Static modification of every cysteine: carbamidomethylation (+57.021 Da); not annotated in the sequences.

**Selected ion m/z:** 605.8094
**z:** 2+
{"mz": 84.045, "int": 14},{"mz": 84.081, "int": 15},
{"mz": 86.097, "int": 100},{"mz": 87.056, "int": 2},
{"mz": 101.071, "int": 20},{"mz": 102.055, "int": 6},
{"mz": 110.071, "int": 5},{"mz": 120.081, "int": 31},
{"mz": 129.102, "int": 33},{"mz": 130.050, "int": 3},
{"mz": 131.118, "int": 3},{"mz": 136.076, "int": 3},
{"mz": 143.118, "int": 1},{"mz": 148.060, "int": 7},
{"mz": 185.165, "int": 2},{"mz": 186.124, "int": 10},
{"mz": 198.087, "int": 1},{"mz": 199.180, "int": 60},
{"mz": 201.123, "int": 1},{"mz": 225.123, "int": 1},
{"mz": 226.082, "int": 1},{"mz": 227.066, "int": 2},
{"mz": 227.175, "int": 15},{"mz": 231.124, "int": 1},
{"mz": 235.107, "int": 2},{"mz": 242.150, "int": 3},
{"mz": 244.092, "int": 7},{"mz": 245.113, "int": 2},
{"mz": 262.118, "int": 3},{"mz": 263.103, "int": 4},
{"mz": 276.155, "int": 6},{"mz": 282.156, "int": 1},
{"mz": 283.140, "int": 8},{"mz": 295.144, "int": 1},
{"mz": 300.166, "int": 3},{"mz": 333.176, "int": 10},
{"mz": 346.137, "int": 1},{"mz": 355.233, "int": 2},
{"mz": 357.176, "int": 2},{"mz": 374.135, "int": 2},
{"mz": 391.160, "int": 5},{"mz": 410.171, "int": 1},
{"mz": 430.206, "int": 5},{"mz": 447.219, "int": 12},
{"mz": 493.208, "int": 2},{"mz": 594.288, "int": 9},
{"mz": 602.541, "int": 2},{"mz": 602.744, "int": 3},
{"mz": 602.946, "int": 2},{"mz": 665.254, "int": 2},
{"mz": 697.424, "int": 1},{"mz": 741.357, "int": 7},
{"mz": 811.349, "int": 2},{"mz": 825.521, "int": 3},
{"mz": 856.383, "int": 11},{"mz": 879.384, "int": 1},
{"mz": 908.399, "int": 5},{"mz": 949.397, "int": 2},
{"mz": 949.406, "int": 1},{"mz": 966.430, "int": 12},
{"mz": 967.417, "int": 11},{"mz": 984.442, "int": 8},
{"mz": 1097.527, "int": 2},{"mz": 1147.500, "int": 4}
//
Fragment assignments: 148.060 = y1 | 276.155 = y2 | 333.176 = y3 | 447.219 = y4 | 594.288 = y5 | 741.357 = y6 | 856.383 = y7 | 984.442 = y8 | 1097.527 = y9 | 227.175 = b2 | 355.233 = b3 | 130.050 = y1-H2O | 966.430 = y8-H2O | 967.417 = y8-NH3 | 199.180 = a2 | 186.124 = internal GK | 235.107 = internal DF-CO | 242.150 = internal LQ | 244.092 = internal QD | 262.118 = internal FN | 263.103 = internal DF | 295.144 = internal FF | 300.166 = internal NGK | 357.176 = internal LQD | 391.160 = internal QDF | 410.171 = internal DFF | 84.045 = imm. E-H2O | 84.081 = imm. K-NH3 | 86.097 = imm. L/I | 87.056 = imm. N | 101.071 = imm. Q | 102.055 = imm. E | 120.081 = imm. F
Peptide: LLQDFFNGKE
Reliability: very strong, 99%
Mods: none
Mass error: +1.0 ppm
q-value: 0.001
Measured neutral mass: 1209.604 Da
Specificity: one end was not made by the enzyme
Order not fixed by the main ion series: none

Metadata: In terms of species, the sample is from Homo sapiens. Affinity- and ion-exchange-purified Sgk3 was reduced, alkylated with iodoacetamide, digested with GluC in urea/ammonium bicarbonate, and desalted on C18 stagetips. Nano-LC on a C18 column with a 60 min gradient, then data-dependent HCD on a Q Exactive HF or HF-X. Recorded for this sample: strain: HEK 293T cells (expression host); material: purified recombinant Sgk3 protein; extract: GluC digest. The peptides come from proteins digested with Glu-C. Where isotope peaks gave a fragment's charge, it was converted to its singly charged m/z.